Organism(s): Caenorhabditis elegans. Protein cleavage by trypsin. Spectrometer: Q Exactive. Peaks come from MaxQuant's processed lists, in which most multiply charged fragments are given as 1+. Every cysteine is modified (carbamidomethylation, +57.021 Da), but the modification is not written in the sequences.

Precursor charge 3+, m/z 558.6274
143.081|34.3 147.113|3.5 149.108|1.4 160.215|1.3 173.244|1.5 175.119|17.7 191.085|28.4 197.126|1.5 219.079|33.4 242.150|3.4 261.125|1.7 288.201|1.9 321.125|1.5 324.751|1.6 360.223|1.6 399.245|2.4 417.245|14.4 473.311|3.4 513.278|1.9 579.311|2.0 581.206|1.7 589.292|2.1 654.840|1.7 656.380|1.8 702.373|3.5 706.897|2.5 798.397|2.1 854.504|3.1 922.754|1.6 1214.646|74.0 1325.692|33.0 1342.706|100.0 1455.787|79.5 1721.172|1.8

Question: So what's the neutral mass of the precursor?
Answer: 1672.860 Da, where the mass equals 3 times (m/z − 1.00728).

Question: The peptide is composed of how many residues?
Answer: Residue count: 15.

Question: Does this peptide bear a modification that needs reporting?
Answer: No, none to report.

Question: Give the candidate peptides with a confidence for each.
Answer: SMIQGGRLEIGDIER (0.99)

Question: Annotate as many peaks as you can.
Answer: 175.12 (y1); 191.09 (a2); 219.08 (b2); 242.15 (IQ internal); 417.25 (y3); 579.31 (y10++); 589.29 (y5); 702.37 (y6); 1214.65 (y11); 1342.71 (y12); 1455.79 (y13)

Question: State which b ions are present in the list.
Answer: b2.

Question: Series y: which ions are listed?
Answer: y1, y3, y5, y6, y10, y11, y12 and y13.

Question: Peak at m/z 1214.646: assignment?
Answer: The signal at m/z 1214.646 is annotated y11: the last 11 residues (GGRLEIGDIER), charge 1+.